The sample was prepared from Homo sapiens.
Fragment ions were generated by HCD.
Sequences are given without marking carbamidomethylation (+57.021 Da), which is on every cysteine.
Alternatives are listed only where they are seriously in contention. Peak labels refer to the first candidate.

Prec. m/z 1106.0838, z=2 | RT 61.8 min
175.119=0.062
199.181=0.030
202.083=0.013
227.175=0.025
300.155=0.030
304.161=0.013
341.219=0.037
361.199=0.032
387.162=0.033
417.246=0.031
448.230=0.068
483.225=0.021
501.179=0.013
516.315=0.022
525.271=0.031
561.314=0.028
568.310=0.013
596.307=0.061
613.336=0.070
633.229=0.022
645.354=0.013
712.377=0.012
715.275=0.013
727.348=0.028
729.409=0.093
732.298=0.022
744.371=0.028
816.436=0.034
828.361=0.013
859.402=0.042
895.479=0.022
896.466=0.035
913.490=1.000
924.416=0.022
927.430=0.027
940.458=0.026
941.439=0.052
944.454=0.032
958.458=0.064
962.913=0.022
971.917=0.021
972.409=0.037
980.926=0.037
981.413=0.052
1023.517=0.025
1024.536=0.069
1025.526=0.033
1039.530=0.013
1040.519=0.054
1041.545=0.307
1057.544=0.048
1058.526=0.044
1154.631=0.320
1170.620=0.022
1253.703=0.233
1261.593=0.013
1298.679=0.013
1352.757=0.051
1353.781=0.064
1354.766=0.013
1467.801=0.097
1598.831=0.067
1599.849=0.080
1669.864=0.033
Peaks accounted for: y1 +R 175.119, y2 +W 361.199, y3 +S 448.230, y4 +L 561.314, y6 +PA 729.409, y7 +S 816.436, y8 +P 913.490, y9 +Q 1041.545, y10 +L 1154.631, y11 +V 1253.703, y13 +DV 1467.801, y14 +M 1598.831, y15 +A 1669.864, b2 +LL 227.175, b3 +N 341.219, b6 +SNA 613.336, b7 +M 744.371, b8 +D 859.402, b9 +V 958.458, b10 +V 1057.544, b11 +L 1170.620, b12 +Q 1298.679, y6-NH3 712.377, y8-H2O 895.479, y8-NH3 896.466, b5-NH3 525.271, b6-NH3 596.307, b7-NH3 727.348, b9-H2O 940.458, b9-NH3 941.439, b10-H2O 1039.530, b10-NH3 1040.519, a2 199.181, NS internal 202.083, NSNA internal 387.162
Possible identities:
1) LLNSNAMDVVLQPSPALSWR	99%
Modified residues: none; Calculated mass: 2210.1518 Da; Error: +0.6 ppm; Matched intensity: 78%; Bond coverage: 16 of 19; Species: Homo sapiens; Neutral mass: 2210.153 Da; Order not shown by the fragments: S4-N5, P15-A16